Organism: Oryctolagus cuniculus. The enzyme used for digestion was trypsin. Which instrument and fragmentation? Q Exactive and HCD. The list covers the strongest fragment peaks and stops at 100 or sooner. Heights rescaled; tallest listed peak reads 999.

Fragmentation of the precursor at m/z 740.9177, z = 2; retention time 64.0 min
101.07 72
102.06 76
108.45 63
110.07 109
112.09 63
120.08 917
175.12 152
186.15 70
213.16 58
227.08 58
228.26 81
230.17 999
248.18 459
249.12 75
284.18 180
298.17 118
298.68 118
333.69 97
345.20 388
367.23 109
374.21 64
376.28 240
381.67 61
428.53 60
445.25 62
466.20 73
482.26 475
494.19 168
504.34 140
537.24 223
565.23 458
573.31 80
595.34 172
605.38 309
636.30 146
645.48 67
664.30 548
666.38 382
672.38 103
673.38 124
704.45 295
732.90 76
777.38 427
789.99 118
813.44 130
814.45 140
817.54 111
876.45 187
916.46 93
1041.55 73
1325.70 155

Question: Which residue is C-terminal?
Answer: The residue is lysine (K).

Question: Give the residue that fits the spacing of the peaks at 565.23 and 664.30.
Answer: Observed difference: 99.07. Matching residue: valine (V). Residue mass: 99.07.

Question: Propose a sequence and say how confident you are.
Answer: [TMT6plex]-DC[Methylthio]AVIVTQK[TMT6plex]
Estimated probability: 99%
Not ruled out: none

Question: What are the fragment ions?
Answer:
230.17	tag ion
664.30	b4
565.23	b3
777.38	b5
345.20	b1
605.38	y3
704.45	y4
376.28	y1
537.24	a3
876.45	b6
494.19	b2
636.30	a4
504.34	y2
817.54	y5
466.20	a2
101.07	immonium Q
Another precursor seems to contribute: [TMT6plex]-HDIAFVEFDNEVQAGAAR [z=3] - y1 175.12, y4 374.21, y5 445.25, b2 482.26, y6 573.31, b3 595.34, b4 666.38, y7 672.38, b5 813.44, b7 1041.55